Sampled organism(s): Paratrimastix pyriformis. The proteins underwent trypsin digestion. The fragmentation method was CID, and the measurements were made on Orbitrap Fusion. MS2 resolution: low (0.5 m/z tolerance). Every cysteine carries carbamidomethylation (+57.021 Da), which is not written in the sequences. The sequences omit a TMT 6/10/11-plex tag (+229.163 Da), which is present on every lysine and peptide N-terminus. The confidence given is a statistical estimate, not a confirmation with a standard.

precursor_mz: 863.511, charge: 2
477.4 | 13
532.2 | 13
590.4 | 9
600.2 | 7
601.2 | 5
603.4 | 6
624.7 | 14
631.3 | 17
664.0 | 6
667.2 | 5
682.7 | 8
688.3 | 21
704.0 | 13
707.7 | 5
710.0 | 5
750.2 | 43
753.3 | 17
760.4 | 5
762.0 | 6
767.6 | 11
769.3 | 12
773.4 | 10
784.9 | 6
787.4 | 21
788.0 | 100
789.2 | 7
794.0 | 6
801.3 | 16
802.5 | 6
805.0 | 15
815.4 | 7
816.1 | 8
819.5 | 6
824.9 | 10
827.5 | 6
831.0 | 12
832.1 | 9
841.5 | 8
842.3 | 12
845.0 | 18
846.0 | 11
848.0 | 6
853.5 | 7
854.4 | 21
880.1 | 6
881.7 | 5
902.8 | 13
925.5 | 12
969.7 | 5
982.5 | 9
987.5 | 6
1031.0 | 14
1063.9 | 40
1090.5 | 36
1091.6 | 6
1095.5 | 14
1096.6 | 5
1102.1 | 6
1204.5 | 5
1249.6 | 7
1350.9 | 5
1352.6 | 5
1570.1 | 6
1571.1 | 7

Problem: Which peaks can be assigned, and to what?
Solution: y2 +TK (477.4); y3 +I (590.4); y4 +Y (753.3); y6 +TA (925.5); y8 +GL (1095.5); y11 +SAV (1352.6); b4 (532.2); b5 +V (631.3); b6 +G (688.3); b7 +L (801.3); b11 (1249.6); a5 (603.4); a7 (773.4); precursor-H2O²⁺ (854.4); b7 isotope (802.5); y8 isotope (1096.6)

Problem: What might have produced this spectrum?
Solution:
1) GSSAVGLTAYITK 99%